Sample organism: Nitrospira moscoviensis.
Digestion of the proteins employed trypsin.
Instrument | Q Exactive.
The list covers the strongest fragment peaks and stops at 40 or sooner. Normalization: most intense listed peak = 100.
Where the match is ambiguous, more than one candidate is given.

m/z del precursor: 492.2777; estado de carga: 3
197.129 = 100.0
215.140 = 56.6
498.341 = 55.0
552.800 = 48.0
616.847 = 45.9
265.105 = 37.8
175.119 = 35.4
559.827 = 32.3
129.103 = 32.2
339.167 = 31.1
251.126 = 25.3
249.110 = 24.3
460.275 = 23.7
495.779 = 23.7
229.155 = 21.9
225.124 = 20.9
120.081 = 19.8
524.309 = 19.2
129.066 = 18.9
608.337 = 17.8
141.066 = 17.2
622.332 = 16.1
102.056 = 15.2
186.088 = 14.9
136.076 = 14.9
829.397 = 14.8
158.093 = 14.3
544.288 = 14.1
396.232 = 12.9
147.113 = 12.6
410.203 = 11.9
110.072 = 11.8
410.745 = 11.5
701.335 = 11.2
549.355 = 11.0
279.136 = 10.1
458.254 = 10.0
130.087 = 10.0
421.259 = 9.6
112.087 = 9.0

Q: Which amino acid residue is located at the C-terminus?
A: Lysine [K].

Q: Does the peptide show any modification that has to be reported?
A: Negative.

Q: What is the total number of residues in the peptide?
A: Number of residues: 12.

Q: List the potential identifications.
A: ELNAQVRDFVRK
How sure: confident, 99%

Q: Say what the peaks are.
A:
- a1, 102.056
- immonium R-NH3, 112.087
- immonium F, 120.081
- y1-H2O, 129.103
- y1-NH3, 130.087
- y1, 147.113
- a2, 215.140
- b2-H2O, 225.124
- b3-H2O, 339.167
- b4-H2O, 410.203
- y6++, 410.745
- y7++, 460.275
- y8++, 524.309
- y4, 549.355
- y9++, 559.827
- y10-NH3++, 608.337
- y10++, 616.847
Probably co-isolated: RPGFEGGQM(ox)PLIR, 3+, precursor 491.93. Ions: y1 175.119, b4 458.254, y4 498.341, b7 701.335, b8 829.397